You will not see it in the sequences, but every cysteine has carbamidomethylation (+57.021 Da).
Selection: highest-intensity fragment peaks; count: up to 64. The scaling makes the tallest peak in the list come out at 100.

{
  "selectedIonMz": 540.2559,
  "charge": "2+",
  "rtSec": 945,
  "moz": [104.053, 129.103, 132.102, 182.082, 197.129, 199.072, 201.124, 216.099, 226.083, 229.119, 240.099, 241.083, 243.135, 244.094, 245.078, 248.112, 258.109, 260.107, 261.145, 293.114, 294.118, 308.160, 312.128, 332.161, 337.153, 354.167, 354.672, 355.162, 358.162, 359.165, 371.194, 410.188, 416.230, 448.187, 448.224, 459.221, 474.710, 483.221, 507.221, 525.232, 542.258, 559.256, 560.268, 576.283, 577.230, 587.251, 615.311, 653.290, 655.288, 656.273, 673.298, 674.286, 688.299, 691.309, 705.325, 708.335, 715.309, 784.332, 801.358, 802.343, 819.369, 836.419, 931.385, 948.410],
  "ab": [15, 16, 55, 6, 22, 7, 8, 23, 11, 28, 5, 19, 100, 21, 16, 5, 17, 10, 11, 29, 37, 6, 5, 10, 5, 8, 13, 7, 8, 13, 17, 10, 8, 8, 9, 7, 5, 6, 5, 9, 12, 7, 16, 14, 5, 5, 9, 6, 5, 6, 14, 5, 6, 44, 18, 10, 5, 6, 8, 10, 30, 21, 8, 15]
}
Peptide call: NEKSTMQEL
Estimated probability: 99%
Modified residues: none | Formula: C43H74N12O18S | Calculated mass: 1078.4965 Da | Intensity explained: 57% | Cleavages seen: 6 of 8 | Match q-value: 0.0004 | Protein match: Keratin, type I cytoskeletal 9 (KRT9, P35527) | Protein positions: 152-160 | Protein's organism: Homo sapiens
Fragment annotation: 104.053 M immonium | 132.102 y1 | 216.099 a2 | 226.083 b2-H2O | 240.099 internal QE-H2O | 243.135 y2-H2O | 244.094 b2 | 258.109 internal QE | 260.107 internal MQ | 261.145 y2 | 337.153 b6-H2O++ | 355.162 b3-NH3 | 371.194 y3-H2O | 410.188 b7++ | 448.187 internal STMQ | 448.224 internal KSTM | 459.221 b4 | 474.710 b8++ | 542.258 b5-H2O | 560.268 b5 | 673.298 b6-H2O | 674.286 b6-NH3 | 691.309 b6 | 801.358 b7-H2O | 802.343 b7-NH3 | 819.369 b7 | 836.419 y7 | 931.385 b8-NH3 | 948.410 b8

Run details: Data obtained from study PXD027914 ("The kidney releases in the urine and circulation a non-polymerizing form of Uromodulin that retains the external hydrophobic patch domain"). The sample is from Homo sapiens. Proteolysis was carried out with chymotrypsin. Fragmentation by HCD.